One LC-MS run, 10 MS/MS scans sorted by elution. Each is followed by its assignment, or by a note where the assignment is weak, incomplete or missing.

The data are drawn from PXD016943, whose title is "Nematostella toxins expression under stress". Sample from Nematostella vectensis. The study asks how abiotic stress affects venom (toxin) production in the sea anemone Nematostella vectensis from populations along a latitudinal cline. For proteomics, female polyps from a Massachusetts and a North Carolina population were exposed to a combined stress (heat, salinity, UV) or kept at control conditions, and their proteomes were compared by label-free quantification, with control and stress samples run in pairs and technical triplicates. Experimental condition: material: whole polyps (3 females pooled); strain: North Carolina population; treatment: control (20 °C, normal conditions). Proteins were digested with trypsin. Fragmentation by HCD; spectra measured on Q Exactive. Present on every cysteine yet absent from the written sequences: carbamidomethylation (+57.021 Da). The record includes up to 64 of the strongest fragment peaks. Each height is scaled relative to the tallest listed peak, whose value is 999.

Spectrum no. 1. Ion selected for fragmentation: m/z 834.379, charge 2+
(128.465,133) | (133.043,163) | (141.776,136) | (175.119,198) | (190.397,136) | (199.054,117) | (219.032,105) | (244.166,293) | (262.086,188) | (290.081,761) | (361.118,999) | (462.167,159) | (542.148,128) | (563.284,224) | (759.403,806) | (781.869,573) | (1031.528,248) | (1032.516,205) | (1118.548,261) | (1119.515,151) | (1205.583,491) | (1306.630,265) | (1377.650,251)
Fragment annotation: 361.118 (b3+), 759.403 (y7+), 290.081 (b2+), 1205.583 (y12+), 1306.630 (y13+), 1118.548 (y11+), 1377.650 (y14+), 563.284 (y5+), 175.119 (y1+), 262.086 (a2+), 133.043 (a1+), 462.167 (b4+)
Match: CEATSSGSQPVSAETR as its M+1 isotope (99%)
Calculated monoisotopic mass: 1665.7264 Da; Bond coverage: 7 of 15

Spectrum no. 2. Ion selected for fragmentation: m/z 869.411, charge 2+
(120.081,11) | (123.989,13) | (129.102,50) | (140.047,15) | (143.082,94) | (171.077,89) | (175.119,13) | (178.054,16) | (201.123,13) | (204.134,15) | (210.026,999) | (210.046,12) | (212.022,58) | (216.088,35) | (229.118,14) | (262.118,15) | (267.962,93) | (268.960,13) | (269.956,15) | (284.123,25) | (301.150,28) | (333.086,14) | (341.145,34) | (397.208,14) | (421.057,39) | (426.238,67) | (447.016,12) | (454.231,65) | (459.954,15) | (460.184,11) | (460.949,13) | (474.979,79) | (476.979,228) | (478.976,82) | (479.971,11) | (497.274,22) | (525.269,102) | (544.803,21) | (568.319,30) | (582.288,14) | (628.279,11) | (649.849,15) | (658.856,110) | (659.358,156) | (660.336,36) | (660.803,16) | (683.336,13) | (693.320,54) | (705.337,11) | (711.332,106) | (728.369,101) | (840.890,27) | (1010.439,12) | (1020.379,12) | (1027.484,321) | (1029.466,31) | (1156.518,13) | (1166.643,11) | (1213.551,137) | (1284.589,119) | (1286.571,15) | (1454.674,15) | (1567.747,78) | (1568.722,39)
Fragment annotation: 1027.484 (y10+), 1213.551 (y12+), 1284.589 (y13+), 711.332 (b8+), 525.269 (b6+), 728.369 (y7+), 143.082 (a2+), 171.077 (b2+), 1567.747 (y16+), 426.238 (a5+), 454.231 (b5+), 693.320 (b8-H2O+), 341.145 (b4+), 840.890 (y17++), 284.123 (b3+), 497.274 (a6+), 1454.674 (y15+), 582.288 (b7+), 397.208 (int P(ox)P(ox)GL), 1156.518 (y11+), 175.119 (y1+), 683.336 (a8+), 1010.439 (b11+)
Match: GP(ox)P(ox)GLAGEP(ox)GEP(ox)GTQGPR (70%)

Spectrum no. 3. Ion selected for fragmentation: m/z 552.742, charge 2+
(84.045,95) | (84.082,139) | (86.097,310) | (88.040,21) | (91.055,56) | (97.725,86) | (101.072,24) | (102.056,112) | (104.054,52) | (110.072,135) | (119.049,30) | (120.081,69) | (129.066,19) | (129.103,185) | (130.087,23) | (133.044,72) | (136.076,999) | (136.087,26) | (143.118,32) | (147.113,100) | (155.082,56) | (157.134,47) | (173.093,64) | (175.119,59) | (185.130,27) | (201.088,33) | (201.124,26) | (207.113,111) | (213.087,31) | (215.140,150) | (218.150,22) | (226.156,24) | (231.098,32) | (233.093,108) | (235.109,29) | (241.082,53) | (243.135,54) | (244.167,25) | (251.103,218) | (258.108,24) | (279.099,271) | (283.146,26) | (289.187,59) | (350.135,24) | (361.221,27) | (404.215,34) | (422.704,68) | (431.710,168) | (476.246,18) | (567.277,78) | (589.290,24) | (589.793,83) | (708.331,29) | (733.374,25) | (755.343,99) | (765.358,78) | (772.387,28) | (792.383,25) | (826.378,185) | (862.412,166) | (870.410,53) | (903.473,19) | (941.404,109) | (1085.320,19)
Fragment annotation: 136.076 (immonium Y), 279.099 (b2+), 251.103 (a2+), 129.103 (y1-H2O+), 826.378 (y8+), 84.082 (immonium K-NH3), 941.404 (y9+), 147.113 (y1+), 755.343 (y7+), 567.277 (y5+), 289.187 (y3+), 104.054 (immonium M), 404.215 (y4+), 201.124 (y2-NH3+), 350.135 (b3+), 101.072 (int AG-CO), 258.108 (int DAA), 130.087 (y1-NH3+), 218.150 (y2+), 88.040 (immonium D), 129.066 (int AG)
Match: YDAGMYDAAK (99%)
Calculated monoisotopic mass: 1103.4594 Da; Bond coverage: 8 of 9; Protein's organism: Nematostella vectensis

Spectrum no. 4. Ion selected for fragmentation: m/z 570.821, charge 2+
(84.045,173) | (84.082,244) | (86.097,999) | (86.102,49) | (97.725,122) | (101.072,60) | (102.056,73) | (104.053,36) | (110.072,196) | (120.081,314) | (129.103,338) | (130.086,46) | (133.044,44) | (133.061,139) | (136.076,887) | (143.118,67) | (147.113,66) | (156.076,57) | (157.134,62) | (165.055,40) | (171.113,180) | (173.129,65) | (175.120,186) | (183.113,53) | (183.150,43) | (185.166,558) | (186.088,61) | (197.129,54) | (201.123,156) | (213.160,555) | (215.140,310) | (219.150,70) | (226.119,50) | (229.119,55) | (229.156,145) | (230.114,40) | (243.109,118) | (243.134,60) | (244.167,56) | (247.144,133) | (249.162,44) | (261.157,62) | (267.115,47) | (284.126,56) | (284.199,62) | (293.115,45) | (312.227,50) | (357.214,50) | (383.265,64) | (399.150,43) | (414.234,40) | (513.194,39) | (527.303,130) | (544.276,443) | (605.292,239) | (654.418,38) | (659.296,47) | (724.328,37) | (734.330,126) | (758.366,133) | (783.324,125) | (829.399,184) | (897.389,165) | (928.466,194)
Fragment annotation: 86.097 (immonium L/I), 185.166 (a2+), 213.160 (b2+), 544.276 (y5+), 129.103 (y1-H2O+), 84.082 (immonium K-NH3), 928.466 (y9+), 829.399 (y8+), 758.366 (y7+), 147.113 (y1+), 383.265 (b4+), 261.157 (y2+), 284.199 (int LVA), 284.126 (int DPA), 312.227 (b3+), 659.296 (y6+), 130.086 (y1-NH3+), 399.150 (int DPAD)
Match: VLVAVDPADNK (99%)
Calculated monoisotopic mass: 1139.6186 Da; Bond coverage: 7 of 10

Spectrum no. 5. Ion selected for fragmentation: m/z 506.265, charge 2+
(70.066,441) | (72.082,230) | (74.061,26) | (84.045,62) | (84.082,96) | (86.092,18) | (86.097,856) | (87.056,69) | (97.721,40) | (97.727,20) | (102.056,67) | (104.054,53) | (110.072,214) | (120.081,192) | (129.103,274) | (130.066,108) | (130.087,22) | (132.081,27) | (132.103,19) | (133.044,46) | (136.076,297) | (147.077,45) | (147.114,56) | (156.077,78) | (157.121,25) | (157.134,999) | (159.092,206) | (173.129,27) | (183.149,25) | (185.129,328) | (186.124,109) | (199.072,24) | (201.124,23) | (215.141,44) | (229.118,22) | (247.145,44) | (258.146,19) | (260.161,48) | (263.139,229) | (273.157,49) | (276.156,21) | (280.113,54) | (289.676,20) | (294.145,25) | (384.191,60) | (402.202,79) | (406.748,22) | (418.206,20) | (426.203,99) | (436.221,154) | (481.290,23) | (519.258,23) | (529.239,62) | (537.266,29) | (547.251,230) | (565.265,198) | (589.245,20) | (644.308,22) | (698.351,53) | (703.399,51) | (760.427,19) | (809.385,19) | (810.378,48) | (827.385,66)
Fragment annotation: 157.134 (a2+), 86.097 (immonium L/I), 70.066 (immonium P), 185.129 (b2+), 136.076 (immonium Y), 263.139 (y2+), 120.081 (immonium F), 436.221 (int SGKY), 186.124 (int GK), 426.203 (y3+), 84.082 (immonium K-NH3), 102.056 (immonium E), 84.045 (immonium E-H2O), 698.351 (y6+), 273.157 (int SGK), 537.266 (y4-NH3+), 809.385 (y7-H2O+)
Match: AIESGKYPF (45%)

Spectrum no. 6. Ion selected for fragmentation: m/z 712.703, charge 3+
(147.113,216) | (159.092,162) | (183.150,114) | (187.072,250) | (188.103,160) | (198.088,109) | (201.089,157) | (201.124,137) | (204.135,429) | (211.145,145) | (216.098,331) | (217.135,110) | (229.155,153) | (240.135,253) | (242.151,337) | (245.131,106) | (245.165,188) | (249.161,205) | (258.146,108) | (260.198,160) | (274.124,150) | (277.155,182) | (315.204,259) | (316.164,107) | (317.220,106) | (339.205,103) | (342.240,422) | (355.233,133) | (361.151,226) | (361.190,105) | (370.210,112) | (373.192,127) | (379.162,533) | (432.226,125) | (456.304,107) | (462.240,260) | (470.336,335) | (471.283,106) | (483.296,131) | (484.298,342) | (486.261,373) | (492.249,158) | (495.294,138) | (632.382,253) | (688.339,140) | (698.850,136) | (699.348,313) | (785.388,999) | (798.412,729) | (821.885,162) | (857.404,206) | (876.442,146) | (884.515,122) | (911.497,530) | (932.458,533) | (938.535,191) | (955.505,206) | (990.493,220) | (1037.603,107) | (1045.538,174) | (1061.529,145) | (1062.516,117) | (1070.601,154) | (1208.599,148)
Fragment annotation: 798.412 (b8+), 911.497 (b9+), 204.135 (y2+), 242.151 (int AIG), 699.348 (b7+), 632.382 (y6+), 240.135 (int SAV-H2O), 990.493 (y9+), 147.113 (y1+), 876.442 (y8+), 1061.529 (y10+), 258.146 (int SAV), 317.220 (y3+)
Match: ATRPDSAVIYANDEPFAIGK as its M+1 isotope (99%)
Calculated monoisotopic mass: 2134.0695 Da; Bond coverage: 10 of 19; Protein's organism: Nematostella vectensis

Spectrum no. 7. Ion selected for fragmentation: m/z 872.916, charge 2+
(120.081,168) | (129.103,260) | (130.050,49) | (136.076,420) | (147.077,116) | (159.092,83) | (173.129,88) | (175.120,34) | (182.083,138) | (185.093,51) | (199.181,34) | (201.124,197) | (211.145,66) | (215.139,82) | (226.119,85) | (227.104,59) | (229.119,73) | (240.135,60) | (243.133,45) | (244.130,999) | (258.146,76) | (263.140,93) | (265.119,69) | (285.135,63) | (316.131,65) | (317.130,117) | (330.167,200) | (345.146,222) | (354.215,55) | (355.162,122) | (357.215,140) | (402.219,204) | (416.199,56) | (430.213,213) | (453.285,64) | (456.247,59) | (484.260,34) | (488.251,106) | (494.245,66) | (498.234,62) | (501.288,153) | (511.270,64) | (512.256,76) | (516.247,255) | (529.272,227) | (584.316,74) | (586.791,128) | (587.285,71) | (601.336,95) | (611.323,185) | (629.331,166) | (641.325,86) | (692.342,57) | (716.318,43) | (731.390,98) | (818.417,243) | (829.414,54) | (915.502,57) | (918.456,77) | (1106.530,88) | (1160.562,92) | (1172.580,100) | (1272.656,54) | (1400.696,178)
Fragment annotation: 136.076 (immonium Y), 818.417 (b7+), 345.146 (y2+), 1400.696 (b12+), 120.081 (immonium F), 182.083 (y1+), 586.791 (b10++), 355.162 (int PQE), 1172.580 (b10+), 731.390 (b6+), 584.316 (b5+), 692.342 (b12-NH3++)
Match: RVDVNFSPQEVEYY (80%)

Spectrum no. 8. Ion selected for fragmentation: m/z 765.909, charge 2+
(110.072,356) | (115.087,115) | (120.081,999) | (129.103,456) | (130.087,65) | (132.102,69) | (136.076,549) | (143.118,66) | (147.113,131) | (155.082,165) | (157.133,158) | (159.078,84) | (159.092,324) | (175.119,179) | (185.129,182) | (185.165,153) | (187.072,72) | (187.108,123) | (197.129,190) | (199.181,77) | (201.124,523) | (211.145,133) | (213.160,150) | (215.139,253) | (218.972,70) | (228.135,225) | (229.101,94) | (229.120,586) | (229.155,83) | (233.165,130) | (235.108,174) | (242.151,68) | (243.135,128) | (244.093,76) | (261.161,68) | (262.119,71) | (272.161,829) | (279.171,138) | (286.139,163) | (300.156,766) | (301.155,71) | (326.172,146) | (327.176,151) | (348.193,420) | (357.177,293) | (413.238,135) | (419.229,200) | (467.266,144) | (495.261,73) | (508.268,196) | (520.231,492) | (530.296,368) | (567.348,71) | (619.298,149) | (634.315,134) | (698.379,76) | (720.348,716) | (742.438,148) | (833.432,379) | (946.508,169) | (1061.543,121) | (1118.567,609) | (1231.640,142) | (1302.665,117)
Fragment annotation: 272.161 (a3+), 300.156 (b3+), 720.348 (y6+), 1118.567 (y10+), 229.120 (b2+), 201.124 (a2+), 520.231 (y4+), 833.432 (y7+), 357.177 (int ALGD), 215.139 (int IT), 197.129 (int IT-H2O), 185.129 (int IA), 175.119 (y1+), 946.508 (y8+), 286.139 (int LGD), 157.133 (int IA-CO), 619.298 (y5+), 1231.640 (y11+), 413.238 (b4+), 1061.543 (y9+), 698.379 (b7+), 242.151 (int ALG)
Match: DIALGDLITVGQCR (99%)
Calculated monoisotopic mass: 1529.7872 Da; Bond coverage: 10 of 13; Protein's organism: Nematostella vectensis

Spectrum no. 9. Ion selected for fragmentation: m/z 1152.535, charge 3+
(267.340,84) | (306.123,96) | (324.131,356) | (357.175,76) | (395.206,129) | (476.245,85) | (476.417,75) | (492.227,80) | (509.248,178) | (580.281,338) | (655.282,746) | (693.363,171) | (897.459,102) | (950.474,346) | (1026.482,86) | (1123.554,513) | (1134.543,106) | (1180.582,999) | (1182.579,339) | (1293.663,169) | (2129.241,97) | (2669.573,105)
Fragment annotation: 1180.582 (y11+), 655.282 (b6+), 1123.554 (y10+), 324.131 (b3+), 950.474 (b9+), 1182.579 (b11-H2O+), 580.281 (y5+), 509.248 (y4+), 693.363 (y6+), 1293.663 (y12+), 395.206 (y3+), 897.459 (y8+), 306.123 (b3-H2O+), 1026.482 (y9+), 492.227 (b5+)
Match: HGEPAYPVVSYGDGWDTEEALGPEGFLANYGR as its M+2 isotope (90%)
Calculated monoisotopic mass: 3452.5586 Da; Bond coverage: 13 of 31; Protein's organism: Nematostella vectensis

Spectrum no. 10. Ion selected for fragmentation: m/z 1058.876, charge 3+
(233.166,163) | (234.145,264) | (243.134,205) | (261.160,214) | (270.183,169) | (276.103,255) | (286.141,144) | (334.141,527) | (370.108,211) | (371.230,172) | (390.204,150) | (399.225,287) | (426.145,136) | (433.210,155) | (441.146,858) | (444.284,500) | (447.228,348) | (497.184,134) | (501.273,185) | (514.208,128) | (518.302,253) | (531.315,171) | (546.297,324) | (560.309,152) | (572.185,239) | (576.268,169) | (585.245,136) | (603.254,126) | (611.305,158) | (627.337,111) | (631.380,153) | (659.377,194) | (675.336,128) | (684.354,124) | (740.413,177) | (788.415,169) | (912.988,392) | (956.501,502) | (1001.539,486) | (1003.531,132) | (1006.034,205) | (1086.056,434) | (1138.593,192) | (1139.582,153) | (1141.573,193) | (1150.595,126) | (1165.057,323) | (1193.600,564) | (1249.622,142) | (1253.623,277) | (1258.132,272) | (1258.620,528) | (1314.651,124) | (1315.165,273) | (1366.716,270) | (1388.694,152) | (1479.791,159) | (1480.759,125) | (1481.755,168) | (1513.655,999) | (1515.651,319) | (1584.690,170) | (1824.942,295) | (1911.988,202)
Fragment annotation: 1193.600 (y21++), 334.141 (int GEF), 956.501 (y17++), 444.284 (y4+), 1001.539 (y9+), 1086.056 (y19++), 912.988 (y16++), 447.228 (int GEFL), 546.297 (b5+), 1824.942 (y16+), 399.225 (b4+), 1253.623 (y11+), 1258.132 (y22++), 1366.716 (y12+), 234.145 (y2+), 518.302 (a5+), 261.160 (int FL), 243.134 (int LE), 1006.034 (y18++), 1911.988 (y17+), 659.377 (b6+), 1141.573 (y20-NH3++), 1138.593 (y10+), 501.273 (y9++), 371.230 (a4+), 531.315 (y5+), 788.415 (b7+), 270.183 (b3+), 233.166 (int FL-CO), 1479.791 (y13+), 433.210 (int VGEF), 631.380 (a6+), 390.204 (int EFL), 286.141 (int VGE), 1249.622 (y22-NH3++), 675.336 (y12-NH3++), 1314.651 (y23++)
Match: LVGEFLESQCVSPTFIIDHPEIMSPLSK as its M+1 isotope (99%)
Calculated monoisotopic mass: 3172.5825 Da; Bond coverage: 17 of 27; Protein's organism: Nematostella vectensis